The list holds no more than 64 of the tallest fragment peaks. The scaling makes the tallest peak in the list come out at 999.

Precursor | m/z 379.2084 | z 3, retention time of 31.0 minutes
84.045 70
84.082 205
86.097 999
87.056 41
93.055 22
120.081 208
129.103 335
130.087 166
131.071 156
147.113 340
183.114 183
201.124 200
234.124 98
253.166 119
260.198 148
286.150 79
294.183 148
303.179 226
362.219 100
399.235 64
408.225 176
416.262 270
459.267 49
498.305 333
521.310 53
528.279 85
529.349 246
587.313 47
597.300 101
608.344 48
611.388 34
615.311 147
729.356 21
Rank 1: IREESLNFK, probability 99%
Modified residues: none
Mass error: +0.0 ppm
Share of listed intensity explained: 69%
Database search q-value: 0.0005
Species: Plasmodium falciparum
Observed mass: 1134.603 Da
Fragment assignments: 84.045: immonium E-H2O | 84.082: immonium K-NH3 | 86.097: immonium L/I | 87.056: immonium N | 120.081: immonium F | 129.103: y1-H2O | 130.087: y1-NH3 | 147.113: y1 | 183.114: internal SL-H2O | 201.124: internal SL | 253.166: b2-NH3 | 286.150: internal RE | 294.183: y2 | 399.235: b3 | 408.225: y3 | 521.310: y4 | 528.279: b4 | 587.313: a5 | 597.300: b5-H2O | 608.344: y5 | 615.311: b5

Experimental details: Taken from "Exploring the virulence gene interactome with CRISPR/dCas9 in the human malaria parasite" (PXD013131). Taxon: Plasmodium falciparum 3D7. Formaldehyde cross-linked ring-stage parasites, nuclear chromatin sonicated, anti-HA immunoprecipitation of dCas9-3HA, on-bead trypsin/LysC digestion, C18 StageTip desalting; nanoLC-MS/MS data-dependent label-free on Q Exactive HF-X. Sample details: strain: 3D7. The sample was digested using trypsin. The mass spectrometer used was Q Exactive HF-X, with HCD as the fragmentation method.